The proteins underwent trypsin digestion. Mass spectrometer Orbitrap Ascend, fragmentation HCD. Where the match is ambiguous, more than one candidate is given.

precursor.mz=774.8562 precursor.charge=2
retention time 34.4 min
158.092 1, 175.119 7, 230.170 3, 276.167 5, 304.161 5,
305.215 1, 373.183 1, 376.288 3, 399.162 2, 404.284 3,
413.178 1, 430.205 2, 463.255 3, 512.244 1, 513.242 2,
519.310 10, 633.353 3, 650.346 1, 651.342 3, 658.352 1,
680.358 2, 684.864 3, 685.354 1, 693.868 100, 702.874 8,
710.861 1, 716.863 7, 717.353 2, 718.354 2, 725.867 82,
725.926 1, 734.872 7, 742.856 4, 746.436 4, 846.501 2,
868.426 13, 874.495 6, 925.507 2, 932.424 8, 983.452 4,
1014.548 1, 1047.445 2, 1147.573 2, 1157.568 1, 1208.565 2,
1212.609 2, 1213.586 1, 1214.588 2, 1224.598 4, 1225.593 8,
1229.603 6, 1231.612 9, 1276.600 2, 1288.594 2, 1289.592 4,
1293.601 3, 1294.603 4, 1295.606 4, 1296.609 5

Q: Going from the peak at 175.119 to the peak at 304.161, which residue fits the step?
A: Gap of 129.042 observed, consistent with residue mass 129.043 for glutamate (E).

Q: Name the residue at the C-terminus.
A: That is arginine (R).

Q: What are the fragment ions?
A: 175.119 -> y1, 304.161 -> y2, 404.284 -> b1, 519.310 -> b2, 633.353 -> b4, 746.436 -> b5, 874.495 -> b6, 158.092 -> y1-NH3, 373.183 -> y3-H3PO4, 430.205 -> y4-H3PO4, 932.424 -> y9-H3PO4, 1047.445 -> y10-H3PO4, 1014.548 -> b8-CH4SO, 1147.573 -> b9-H3PO4, 376.288 -> a1, 846.501 -> a6, 725.867 -> parent-H3PO4^2+, 742.856 -> parent-CH4SO^2+, 305.215 -> whole tag

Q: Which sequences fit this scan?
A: [TMTpro]-VDGGLQM[Oxidation]GS[Phospho]ER 99%